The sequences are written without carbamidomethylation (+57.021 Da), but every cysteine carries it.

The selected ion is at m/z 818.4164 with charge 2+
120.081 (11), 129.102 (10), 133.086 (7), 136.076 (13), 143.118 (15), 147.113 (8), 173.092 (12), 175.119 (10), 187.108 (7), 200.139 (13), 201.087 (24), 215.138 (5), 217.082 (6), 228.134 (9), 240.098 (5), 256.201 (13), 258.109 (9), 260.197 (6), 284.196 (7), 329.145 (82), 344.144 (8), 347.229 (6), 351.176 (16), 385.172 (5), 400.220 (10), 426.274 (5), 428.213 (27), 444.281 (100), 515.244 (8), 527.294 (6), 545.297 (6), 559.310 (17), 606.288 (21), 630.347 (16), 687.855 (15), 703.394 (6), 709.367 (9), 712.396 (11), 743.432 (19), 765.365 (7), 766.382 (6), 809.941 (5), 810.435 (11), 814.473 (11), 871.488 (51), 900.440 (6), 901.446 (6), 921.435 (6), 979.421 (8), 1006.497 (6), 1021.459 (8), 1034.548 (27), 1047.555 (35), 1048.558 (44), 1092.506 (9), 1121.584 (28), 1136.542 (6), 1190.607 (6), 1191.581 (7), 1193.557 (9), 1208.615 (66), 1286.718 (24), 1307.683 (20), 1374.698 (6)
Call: AEQVSSYGALADPSLK
ID confidence: 0.99
Mods: none | Explained intensity: 63% | Bonds covered: 14 of 15 | Specificity: one end was not made by the enzyme | Stretches of unproven order: A1-E2
Interpreted peaks:
- 129.102: y1-H2O
- 136.076: immonium Y
- 147.113: y1
- 173.092: a2
- 187.108: int VS
- 200.139: int QV-CO
- 201.087: b2
- 228.134: int QV
- 240.098: int EQ-H2O
- 258.109: int EQ
- 260.197: y2
- 329.145: b3
- 347.229: y3
- 400.220: a4
- 426.274: y4-H2O
- 428.213: b4
- 444.281: y4
- 515.244: b5
- 559.310: y5
- 630.347: y6
- 709.367: y14-H2O++
- 743.432: y7
- 814.473: y8
- 871.488: y9
- 1034.548: y10
- 1121.584: y11
- 1190.607: y12-H2O
- 1191.581: y12-NH3
- 1208.615: y12
- 1307.683: y13

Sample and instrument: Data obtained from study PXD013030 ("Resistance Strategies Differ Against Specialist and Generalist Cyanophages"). The sample: organism: Synechococcus; treatment: cyanophage infection. Digestion protease: trypsin. The measurements used Q Exactive as the mass spectrometer and HCD for fragmentation.